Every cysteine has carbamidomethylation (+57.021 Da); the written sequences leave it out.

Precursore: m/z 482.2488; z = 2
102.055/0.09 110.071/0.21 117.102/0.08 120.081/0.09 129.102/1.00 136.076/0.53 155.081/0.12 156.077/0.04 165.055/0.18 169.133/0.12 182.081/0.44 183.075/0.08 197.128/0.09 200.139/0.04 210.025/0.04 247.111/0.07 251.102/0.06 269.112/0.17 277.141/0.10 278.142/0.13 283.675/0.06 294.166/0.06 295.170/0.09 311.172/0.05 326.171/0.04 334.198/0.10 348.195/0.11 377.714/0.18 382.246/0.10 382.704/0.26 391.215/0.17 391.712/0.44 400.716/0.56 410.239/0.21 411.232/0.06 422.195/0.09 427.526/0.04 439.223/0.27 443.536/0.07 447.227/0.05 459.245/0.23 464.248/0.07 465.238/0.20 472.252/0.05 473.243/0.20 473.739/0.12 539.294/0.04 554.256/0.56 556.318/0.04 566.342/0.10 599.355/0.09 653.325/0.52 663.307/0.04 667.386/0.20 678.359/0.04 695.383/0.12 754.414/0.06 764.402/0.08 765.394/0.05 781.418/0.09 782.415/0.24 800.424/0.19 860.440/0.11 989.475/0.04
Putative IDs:
  (pyro)-QAKVRESY (confident)
Modifications: cyclisation to pyroglutamate on the N-terminus
Elemental formula: C42H66N12O14
Matched intensity: 52%
Bond coverage: 6 of 7
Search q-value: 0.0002
Protein match: NAD(P) transhydrogenase, mitochondrial (NNT, Q13423)
Protein positions: 1077-1084
Organism: Homo sapiens
Neutral mass: 962.483 Da
Order not fixed by the main ion series: Q1-A2
Assignments:
m/z 182.081: y1
m/z 269.112: y2
m/z 554.256: y4
m/z 653.325: y5
m/z 781.418: y6
m/z 391.215: y6(2+)
m/z 183.075: b2
m/z 311.172: b3
m/z 410.239: b4
m/z 566.342: b5
m/z 283.675: b5(2+)
m/z 695.383: b6
m/z 348.195: b6(2+)
m/z 782.415: b7
m/z 391.712: b7(2+)
m/z 251.102: y2-H2O
m/z 678.359: b6-NH3
m/z 764.402: b7-H2O
m/z 765.394: b7-NH3
m/z 382.704: b7-H2O(2+)
m/z 155.081: a2
m/z 382.246: a4
m/z 667.386: a6
m/z 473.243: precursor-H2O(2+)
m/z 473.739: precursor-NH3(2+)
m/z 200.139: AK internal
m/z 472.252: VRES internal
m/z 102.055: immonium E
m/z 136.076: immonium Y

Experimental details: Taxon: Homo sapiens. The sample: material: prefrontal cortex, sarkosyl-insoluble filament extract; clinical group: FTLD-TDP type C; extract: sarkosyl-insoluble, chymotrypsin digest; fraction: 1. Cleavage enzyme: chymotrypsin. MS2 spectra: HCD, acquired on Q Exactive Plus.